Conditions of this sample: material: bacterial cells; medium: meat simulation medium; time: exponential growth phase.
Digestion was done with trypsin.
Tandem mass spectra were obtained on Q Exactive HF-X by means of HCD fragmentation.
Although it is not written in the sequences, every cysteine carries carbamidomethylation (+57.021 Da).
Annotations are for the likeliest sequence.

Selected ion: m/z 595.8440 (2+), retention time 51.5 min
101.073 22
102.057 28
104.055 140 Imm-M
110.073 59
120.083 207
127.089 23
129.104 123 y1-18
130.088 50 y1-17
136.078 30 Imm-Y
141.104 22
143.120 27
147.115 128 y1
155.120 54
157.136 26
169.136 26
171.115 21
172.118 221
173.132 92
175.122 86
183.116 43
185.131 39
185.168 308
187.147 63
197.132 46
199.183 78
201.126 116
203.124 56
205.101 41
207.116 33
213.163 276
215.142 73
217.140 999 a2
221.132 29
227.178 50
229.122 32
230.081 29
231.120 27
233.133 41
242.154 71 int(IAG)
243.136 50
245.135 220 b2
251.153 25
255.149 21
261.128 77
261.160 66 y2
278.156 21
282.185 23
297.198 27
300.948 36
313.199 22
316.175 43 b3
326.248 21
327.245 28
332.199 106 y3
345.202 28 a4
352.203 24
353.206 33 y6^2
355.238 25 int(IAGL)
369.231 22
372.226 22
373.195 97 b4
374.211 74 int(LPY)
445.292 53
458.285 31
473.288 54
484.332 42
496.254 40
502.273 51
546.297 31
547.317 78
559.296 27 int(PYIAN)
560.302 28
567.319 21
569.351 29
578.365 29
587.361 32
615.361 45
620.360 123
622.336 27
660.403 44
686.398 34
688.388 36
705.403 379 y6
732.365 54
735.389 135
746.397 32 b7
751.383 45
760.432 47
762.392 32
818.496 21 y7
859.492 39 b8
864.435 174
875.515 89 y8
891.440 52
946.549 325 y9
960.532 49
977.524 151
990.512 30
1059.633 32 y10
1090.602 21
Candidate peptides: {"MIAGLPYIANK": 0.99}
Calculated mass: 1189.6529 Da
Precursor error: +17.2 ppm
Matched intensity: 42%
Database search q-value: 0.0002
Order taken from the database: P6-Y7